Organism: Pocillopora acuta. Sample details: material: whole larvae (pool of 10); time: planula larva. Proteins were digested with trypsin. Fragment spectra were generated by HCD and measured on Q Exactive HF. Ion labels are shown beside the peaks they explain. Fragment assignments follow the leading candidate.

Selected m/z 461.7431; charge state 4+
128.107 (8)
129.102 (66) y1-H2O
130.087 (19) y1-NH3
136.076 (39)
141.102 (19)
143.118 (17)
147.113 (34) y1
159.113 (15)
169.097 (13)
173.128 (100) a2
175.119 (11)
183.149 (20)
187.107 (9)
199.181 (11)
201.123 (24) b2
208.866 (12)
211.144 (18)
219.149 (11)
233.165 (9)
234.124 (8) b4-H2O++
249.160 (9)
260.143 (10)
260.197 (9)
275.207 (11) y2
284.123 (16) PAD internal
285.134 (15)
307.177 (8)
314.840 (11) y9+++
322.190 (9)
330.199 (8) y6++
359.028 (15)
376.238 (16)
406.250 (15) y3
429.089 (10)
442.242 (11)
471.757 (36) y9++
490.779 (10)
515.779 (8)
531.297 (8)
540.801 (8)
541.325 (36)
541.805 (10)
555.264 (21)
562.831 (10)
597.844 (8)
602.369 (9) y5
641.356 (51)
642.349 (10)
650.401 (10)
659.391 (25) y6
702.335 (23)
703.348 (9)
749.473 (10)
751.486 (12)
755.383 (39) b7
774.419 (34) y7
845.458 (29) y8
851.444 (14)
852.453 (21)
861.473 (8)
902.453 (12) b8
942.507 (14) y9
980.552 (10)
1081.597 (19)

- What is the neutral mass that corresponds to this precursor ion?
  The m/z less the proton mass (1.00728), all multiplied by 4, is 1842.943 Da.

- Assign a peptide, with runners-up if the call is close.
    SIFHGVNFPADGPVMKK - 99%

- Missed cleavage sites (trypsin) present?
  1, on the C-terminal side of K16.